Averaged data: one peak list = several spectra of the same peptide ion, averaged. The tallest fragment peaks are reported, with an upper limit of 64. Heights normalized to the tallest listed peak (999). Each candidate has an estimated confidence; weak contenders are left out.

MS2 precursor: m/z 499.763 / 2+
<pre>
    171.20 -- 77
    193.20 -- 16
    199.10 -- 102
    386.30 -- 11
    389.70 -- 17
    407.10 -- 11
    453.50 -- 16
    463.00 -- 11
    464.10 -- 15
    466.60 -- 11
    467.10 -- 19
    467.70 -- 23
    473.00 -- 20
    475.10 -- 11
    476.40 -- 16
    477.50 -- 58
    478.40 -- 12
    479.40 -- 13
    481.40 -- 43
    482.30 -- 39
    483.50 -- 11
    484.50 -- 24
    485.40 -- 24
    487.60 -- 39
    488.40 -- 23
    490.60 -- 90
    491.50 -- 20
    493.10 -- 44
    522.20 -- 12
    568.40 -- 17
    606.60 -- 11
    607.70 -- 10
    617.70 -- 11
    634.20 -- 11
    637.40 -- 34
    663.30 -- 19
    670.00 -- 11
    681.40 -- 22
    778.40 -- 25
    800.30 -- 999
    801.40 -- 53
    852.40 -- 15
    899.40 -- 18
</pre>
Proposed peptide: VVYDDFIK
Reliability: 99%
Other candidates: none
Molecular formula: C48H71N9O14 | Share of listed intensity explained: 65% | Source protein: Uncharacterized protein C16C4.02c (SPCC16C4.02c, O74447) | Residues: 473-480 | Residues the ladder does not order: D4-K8
Fragment matches: {"y6": 800.30, "b2": 199.10, "prec-H2O^2": 490.60, "a2": 171.20, "y6 M+1": 801.40, "y5": 637.40}

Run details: Species sampled: Schizosaccharomyces pombe. Fragmentation was done with CID. Expect fragment mass errors of up to 0.5 m/z.